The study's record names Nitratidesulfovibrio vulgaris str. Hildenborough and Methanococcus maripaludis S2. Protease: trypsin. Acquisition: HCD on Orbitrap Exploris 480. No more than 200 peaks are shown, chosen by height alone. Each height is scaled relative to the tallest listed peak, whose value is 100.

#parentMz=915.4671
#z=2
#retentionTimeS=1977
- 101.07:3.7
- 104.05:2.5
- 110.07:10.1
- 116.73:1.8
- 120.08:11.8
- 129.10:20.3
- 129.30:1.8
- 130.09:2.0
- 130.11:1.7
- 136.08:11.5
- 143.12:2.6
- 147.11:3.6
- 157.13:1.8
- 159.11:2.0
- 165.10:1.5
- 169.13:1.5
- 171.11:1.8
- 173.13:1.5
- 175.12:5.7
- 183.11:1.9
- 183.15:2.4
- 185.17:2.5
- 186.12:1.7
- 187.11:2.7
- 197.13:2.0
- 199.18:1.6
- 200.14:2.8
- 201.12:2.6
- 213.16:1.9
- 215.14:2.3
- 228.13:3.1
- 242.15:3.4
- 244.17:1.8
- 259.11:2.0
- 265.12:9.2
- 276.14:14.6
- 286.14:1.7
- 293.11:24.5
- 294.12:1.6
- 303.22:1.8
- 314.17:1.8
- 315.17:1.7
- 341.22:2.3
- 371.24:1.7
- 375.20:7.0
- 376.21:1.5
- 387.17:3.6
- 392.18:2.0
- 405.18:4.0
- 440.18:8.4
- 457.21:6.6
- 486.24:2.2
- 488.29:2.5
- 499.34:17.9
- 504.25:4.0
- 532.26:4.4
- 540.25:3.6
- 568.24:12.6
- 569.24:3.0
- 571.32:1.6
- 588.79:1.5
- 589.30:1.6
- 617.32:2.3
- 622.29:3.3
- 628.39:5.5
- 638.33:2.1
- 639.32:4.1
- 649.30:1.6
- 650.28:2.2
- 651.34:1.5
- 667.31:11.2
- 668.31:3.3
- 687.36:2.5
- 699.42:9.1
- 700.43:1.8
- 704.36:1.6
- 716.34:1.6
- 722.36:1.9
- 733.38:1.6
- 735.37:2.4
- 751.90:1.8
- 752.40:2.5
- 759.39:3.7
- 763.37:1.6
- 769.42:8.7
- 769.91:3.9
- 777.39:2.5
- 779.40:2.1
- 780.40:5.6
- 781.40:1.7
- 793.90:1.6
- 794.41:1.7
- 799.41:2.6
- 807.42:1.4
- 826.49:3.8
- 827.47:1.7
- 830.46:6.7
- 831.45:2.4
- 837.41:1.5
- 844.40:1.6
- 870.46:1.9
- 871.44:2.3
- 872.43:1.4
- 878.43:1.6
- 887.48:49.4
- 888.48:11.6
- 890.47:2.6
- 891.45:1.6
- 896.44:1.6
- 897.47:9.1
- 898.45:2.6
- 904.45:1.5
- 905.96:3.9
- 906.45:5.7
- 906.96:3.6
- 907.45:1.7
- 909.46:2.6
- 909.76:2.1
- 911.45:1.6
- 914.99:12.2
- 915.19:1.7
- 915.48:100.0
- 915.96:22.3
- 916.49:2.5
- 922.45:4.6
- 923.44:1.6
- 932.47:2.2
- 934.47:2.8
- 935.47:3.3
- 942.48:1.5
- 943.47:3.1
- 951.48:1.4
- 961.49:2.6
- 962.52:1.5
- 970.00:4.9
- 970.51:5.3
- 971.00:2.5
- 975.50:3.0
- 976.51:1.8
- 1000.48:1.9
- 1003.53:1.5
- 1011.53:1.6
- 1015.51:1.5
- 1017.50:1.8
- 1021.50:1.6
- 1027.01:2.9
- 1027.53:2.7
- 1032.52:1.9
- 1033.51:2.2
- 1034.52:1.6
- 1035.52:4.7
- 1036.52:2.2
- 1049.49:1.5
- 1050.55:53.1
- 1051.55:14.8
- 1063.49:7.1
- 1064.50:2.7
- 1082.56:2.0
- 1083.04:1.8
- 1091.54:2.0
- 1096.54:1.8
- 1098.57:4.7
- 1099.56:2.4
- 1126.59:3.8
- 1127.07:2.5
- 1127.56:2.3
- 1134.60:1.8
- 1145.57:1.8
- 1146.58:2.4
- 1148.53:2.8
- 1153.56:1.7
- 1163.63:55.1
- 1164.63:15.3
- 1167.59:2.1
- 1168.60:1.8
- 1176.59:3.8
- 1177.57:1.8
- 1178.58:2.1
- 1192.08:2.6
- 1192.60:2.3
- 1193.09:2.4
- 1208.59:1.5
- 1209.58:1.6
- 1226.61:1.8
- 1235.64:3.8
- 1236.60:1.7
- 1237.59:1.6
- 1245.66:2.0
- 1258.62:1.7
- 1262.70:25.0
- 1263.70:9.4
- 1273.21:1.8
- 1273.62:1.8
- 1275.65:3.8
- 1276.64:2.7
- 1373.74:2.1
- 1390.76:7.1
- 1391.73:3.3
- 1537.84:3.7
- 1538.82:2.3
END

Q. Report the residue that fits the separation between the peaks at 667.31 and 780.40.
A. gap=113.09; residue=leucine or isoleucine (L/I); residue mass=113.08

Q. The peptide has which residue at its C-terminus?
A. Residue: lysine (K).

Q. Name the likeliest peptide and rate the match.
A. YEFQVLYGMAEPVRK
Reliability: 0.99

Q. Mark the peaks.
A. 147.11 y1 | 303.22 y2 | 499.34 y4 | 628.39 y5 | 699.42 y6 | 830.46 y7 | 887.48 y8 | 1050.55 y9 | 1163.63 y10 | 1262.70 y11 | 1390.76 y12 | 1537.84 y13 | 769.42 y13++ | 293.11 b2 | 440.18 b3 | 568.24 b4 | 667.31 b5 | 780.40 b6 | 1000.48 b8 | 129.10 y1-H2O | 130.09 y1-NH3 | 870.46 y8-NH3 | 1033.51 y9-NH3 | 1373.74 y12-NH3 | 687.36 y12-NH3++ | 649.30 b5-H2O | 650.28 b5-NH3 | 763.37 b6-NH3 | 265.12 a2 | 540.25 a4 | 639.32 a5 | 915.48 parent++ | 169.13 int(PV-CO) | 185.17 int(VL-CO) | 197.13 int(PV) | 200.14 int(QV-CO) | 213.16 int(VL) | 228.13 int(QV) | 276.14 int(FQ) | 341.22 int(QVL) | 375.20 int(FQV) | 488.29 int(FQVL) | 504.25 int(EFQV) | 101.07 immonium Q | 104.05 immonium M | 120.08 immonium F | 136.08 immonium Y | 130.11 y1-H2O M+1 | 294.12 b2 M+1 | 569.24 b4 M+1 | 668.31 b5 M+1 | 700.43 y6 M+1 | 781.40 b6 M+1 | 888.48 y8 M+1 | 1034.52 y9-NH3 M+1 | 1051.55 y9 M+1 | 1164.63 y10 M+1 | 1263.70 y11 M+1

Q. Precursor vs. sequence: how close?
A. Error +0.8 ppm vs. calculated m/z 915.4664.

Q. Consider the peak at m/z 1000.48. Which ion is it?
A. The peak at m/z 1000.48 is assigned to b8, which represents the first 8 residues (YEFQVLYG), charge 1+.